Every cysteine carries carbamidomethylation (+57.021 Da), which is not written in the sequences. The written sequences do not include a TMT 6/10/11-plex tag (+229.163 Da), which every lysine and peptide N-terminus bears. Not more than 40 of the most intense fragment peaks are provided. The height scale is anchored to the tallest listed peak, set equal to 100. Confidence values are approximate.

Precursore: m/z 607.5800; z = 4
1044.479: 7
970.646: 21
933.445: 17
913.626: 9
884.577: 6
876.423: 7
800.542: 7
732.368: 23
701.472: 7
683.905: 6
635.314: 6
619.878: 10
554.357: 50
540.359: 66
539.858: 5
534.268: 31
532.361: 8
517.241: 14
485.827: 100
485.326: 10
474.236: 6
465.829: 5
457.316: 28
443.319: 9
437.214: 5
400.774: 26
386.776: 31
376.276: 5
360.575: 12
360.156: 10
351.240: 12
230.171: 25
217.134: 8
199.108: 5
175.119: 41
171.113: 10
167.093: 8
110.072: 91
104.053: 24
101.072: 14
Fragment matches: y1 = 175.119, y3 = 437.214, y4 = 534.268, y5 = 635.314, y6 = 732.368, y8 = 876.423, y9 = 933.445, b2 = 701.472, b2²⁺ = 351.240, b3 = 800.542, b3²⁺ = 400.774, b4 = 913.626, b4²⁺ = 457.316, b5 = 970.646, b5²⁺ = 485.827, b6²⁺ = 554.357, b7²⁺ = 619.878, b8²⁺ = 683.905, y4-NH3 = 517.241, y10-NH3 = 1044.479, internal LG = 171.113, internal PT = 199.108, internal PFD = 360.156, Imm-Q = 101.072, Imm-M = 104.053, Imm-H = 110.072, cleaved tag = 230.171
Plausible peptides:
* KNVLGHMQQGGSPTPFDR	very strong, 99%
Precursor mass error: +0.6 ppm
Bond coverage: 14 of 17
From protein: ATP-dependent 6-phosphofructokinase, muscle type (Pfkm, P47857)
Taxon: Mus musculus
Order not shown by the fragments: K1-N2, G11-S12, F16-D17

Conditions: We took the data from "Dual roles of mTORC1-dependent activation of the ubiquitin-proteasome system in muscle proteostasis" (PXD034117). The biological source of the sample is Mus musculus. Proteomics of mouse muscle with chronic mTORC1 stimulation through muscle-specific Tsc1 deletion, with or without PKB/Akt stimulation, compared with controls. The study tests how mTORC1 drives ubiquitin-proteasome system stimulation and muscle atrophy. The sample: material: skeletal muscle. Enzyme: trypsin. Run on Q Exactive HF.